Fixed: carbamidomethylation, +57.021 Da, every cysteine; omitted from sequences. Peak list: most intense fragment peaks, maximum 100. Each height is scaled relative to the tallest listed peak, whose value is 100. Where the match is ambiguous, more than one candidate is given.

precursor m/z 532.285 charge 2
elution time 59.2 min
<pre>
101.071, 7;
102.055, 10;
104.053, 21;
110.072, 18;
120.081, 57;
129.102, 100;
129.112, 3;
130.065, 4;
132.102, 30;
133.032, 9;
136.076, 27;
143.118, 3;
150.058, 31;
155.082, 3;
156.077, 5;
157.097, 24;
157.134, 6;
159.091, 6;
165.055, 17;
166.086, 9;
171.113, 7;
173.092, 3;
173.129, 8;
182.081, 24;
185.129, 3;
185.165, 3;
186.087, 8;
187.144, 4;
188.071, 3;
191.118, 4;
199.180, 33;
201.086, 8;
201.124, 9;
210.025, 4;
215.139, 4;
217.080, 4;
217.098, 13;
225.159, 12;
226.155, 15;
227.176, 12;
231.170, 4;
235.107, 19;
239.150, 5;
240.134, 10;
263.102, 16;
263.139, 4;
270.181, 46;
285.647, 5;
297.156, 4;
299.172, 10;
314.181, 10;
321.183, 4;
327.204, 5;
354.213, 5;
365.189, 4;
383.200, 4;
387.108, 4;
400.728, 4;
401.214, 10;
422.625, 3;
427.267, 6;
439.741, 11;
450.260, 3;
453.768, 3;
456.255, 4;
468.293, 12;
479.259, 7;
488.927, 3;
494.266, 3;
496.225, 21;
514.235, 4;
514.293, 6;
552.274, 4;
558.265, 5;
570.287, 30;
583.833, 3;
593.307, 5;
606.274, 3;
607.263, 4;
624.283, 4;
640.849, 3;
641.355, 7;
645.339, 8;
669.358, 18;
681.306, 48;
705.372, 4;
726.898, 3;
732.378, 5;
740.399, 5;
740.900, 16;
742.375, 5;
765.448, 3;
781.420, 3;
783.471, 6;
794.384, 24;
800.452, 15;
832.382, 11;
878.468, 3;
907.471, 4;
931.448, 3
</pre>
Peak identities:
imm Q	101.07
imm M	104.05
a(2)	129.10
y(1)	150.06
b(2)	157.10
b(3)	270.18
internal IGQ	299.17
internal GQK	314.18
internal GQKS	401.21
internal IGQK	427.27
y(4)	496.23
y(5)-H2O	606.27
y(5)-NH3	607.26
y(5)	624.28
y(6)	681.31
b(8)	783.47
y(7)	794.38
y(8)	907.47
Candidates, best first:
1. GVIIGQKSMM [high, 99%]
PTMs: none; Formula: C45H82N12O13S2; Calculated mass: 1062.5566 Da; Backbone bonds with an ion: 7 of 9; From protein: Peroxisomal multifunctional enzyme type 2 (HSD17B4, P51659); Precursor neutral mass: 1062.555 Da; Order not fixed by the main ion series: G1-V2, K7-S8

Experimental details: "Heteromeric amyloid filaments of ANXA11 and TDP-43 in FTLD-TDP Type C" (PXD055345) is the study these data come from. The origin of the sample is Homo sapiens. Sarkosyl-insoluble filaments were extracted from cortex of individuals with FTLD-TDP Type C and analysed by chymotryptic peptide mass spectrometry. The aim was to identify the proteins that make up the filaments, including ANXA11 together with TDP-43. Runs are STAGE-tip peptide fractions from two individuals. Recorded for this sample: material: prefrontal cortex, sarkosyl-insoluble filament extract; clinical group: FTLD-TDP type C; extract: sarkosyl-insoluble, chymotrypsin digest; fraction: 1. The digesting enzyme was chymotrypsin. The peptide ions were fragmented by HCD; the mass spectrometer was Q Exactive Plus.